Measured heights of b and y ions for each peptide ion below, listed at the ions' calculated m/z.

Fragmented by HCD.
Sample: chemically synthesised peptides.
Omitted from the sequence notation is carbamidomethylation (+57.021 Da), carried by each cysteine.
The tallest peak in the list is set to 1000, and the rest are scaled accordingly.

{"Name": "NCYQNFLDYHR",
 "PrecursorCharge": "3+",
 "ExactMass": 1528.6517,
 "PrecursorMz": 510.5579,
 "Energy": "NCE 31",
 "mz": [156.593, 175.119, 238.124, 275.081, 295.638, 312.178, 352.180, 425.714, 438.144, 475.241, 482.735, 546.765, 566.203, 590.268, 628.296, 680.246, 703.352, 708.312, 827.314, 850.421, 964.464, 1092.522],
 "relInt": [10, 210, 110, 260, 70, 160, 90, 90, 120, 520, 90, 50, 100, 1000, 80, 160, 520, 20, 70, 150, 220, 30],
 "assignment": ["y2^2+", "y1", "y3^2+", "b2", "y4^2+", "y2", "y5^2+", "y6^2+", "b3", "y3", "y7^2+", "y8^2+", "b4", "y4", "y9^2+", "b5", "y5", "y10^2+", "b6", "y6", "y7", "y8"]}

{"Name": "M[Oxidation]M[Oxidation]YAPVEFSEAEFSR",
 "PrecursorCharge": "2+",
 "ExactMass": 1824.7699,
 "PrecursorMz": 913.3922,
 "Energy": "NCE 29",
 "mz": [175.119, 262.151, 295.078, 409.219, 458.141, 529.179, 538.262, 609.299, 649.307, 725.300, 738.342, 825.374, 972.442, 1101.485, 1200.553, 1297.606, 1368.643, 1531.706],
 "relInt": [20, 20, 360, 40, 320, 220, 30, 70, 50, 10, 30, 70, 120, 140, 30, 1000, 220, 130],
 "assignment": ["y1", "y2", "b2", "y3", "b3", "b4", "y4", "y5", "y11^2+", "b6", "y6", "y7", "y8", "y9", "y10", "y11", "y12", "y13"]}

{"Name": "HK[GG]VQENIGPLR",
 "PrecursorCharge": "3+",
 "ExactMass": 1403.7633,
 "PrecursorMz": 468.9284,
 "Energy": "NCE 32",
 "mz": [175.119, 193.132, 221.642, 288.203, 304.169, 368.690, 380.204, 385.256, 425.712, 442.277, 479.272, 482.254, 555.361, 607.331, 669.404, 736.374, 798.447, 850.417],
 "relInt": [130, 30, 10, 50, 20, 30, 60, 240, 50, 1000, 40, 30, 220, 60, 130, 90, 50, 150],
 "assignment": ["y1", "y3^2+", "y4^2+", "y2", "b4^2+", "b5^2+", "b2", "y3", "b6^2+", "y4", "b3", "b7^2+", "y5", "b4", "y6", "b5", "y7", "b6"]}

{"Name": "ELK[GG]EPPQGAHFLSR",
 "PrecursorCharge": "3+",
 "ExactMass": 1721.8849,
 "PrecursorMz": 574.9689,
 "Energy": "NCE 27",
 "mz": [175.119, 243.134, 330.185, 356.187, 375.235, 394.214, 485.272, 506.770, 522.303, 555.296, 614.314, 619.817, 659.362, 730.399, 731.378, 740.886, 787.421, 915.480, 1012.532, 1109.585],
 "relInt": [60, 10, 40, 10, 20, 20, 80, 110, 50, 1000, 10, 80, 40, 20, 80, 70, 70, 20, 40, 30],
 "assignment": ["y1", "b2", "y5^2+", "b5^2+", "y3", "y7^2+", "b3", "y9^2+", "y4", "y10^2+", "b4", "y11^2+", "y5", "y6", "b12^2+", "y12^2+", "y7", "y8", "y9", "y10"]}

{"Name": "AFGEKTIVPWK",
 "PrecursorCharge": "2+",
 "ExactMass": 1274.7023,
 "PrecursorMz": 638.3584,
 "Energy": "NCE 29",
 "mz": [147.113, 333.192, 423.740, 430.245, 472.266, 529.313, 533.272, 634.320, 642.397, 743.445, 747.404, 846.472, 943.525, 1129.604],
 "relInt": [150, 140, 10, 1000, 20, 100, 50, 30, 20, 80, 150, 520, 40, 110],
 "assignment": ["y1", "y2", "b8^2+", "y3", "b9^2+", "y4", "b5", "b6", "y5", "y6", "b7", "b8", "b9", "b10"]}

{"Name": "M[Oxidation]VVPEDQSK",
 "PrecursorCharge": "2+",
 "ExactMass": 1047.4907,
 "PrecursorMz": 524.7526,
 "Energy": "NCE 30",
 "mz": [147.113, 234.145, 247.111, 346.180, 352.167, 362.203, 401.701, 477.230, 606.273, 703.326, 802.394, 901.463],
 "relInt": [40, 20, 370, 510, 70, 30, 30, 60, 30, 1000, 330, 30],
 "assignment": ["y1", "y2", "b2", "b3", "y6^2+", "y3", "y7^2+", "y4", "y5", "y6", "y7", "y8"]}

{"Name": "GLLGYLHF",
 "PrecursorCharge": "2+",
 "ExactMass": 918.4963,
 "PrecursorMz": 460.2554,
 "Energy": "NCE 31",
 "mz": [171.113, 284.197, 303.145, 375.203, 416.229, 579.293, 636.314, 749.398],
 "relInt": [360, 30, 1000, 40, 160, 110, 670, 370],
 "assignment": ["b2", "b3", "y2", "y6^2+", "y3", "y4", "y5", "y6"]}

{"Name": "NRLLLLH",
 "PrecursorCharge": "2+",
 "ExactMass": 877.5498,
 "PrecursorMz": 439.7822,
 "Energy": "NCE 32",
 "mz": [156.077, 269.161, 271.151, 382.245, 384.235, 497.319, 608.413, 610.404, 723.488],
 "relInt": [1000, 110, 50, 10, 40, 200, 10, 490, 370],
 "assignment": ["y1", "y2", "b2", "y3", "b3", "b4", "y5", "b5", "b6"]}

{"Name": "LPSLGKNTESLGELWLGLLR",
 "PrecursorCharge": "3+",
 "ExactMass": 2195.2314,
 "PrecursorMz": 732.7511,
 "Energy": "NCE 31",
 "mz": [175.119, 211.144, 288.203, 298.176, 379.240, 401.287, 411.260, 435.782, 458.309, 470.759, 514.275, 570.817, 571.393, 596.377, 599.327, 663.849, 720.391, 757.472, 813.430, 870.556, 893.497, 940.510, 993.555, 999.599, 1027.542, 1042.081, 1056.620, 1140.626, 1169.704, 1197.647, 1256.736, 1326.690, 1439.774],
 "relInt": [230, 130, 90, 110, 50, 60, 70, 20, 900, 20, 80, 60, 820, 20, 60, 310, 140, 1000, 60, 400, 100, 90, 120, 160, 130, 70, 530, 70, 50, 30, 60, 80, 70],
 "assignment": ["y1", "b2", "y2", "b3", "y6^2+", "y3", "b4", "y7^2+", "y4", "b9^2+", "b10^2+", "b11^2+", "y5", "b6", "b12^2+", "b13^2+", "b14^2+", "y6", "b15^2+", "y7", "y16^2+", "b9", "y18^2+", "y8", "b10", "y19^2+", "y9", "b11", "y10", "b12", "y11", "b13", "b14"]}